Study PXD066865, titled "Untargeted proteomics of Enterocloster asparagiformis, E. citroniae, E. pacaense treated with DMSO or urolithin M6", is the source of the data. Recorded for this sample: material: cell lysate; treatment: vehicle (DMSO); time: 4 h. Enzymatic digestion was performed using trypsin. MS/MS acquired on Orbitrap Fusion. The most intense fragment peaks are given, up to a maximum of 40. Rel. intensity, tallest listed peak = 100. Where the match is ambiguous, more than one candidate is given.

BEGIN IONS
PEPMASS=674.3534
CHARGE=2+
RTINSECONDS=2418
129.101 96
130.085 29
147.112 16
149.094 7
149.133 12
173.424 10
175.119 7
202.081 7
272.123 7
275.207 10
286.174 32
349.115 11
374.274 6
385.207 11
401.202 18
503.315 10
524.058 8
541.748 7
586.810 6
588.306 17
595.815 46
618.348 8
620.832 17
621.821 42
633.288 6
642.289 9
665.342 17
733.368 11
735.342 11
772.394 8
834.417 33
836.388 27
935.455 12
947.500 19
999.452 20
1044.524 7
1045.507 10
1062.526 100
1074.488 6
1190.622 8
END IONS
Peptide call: unknown
Neutral mass: 1346.692 Da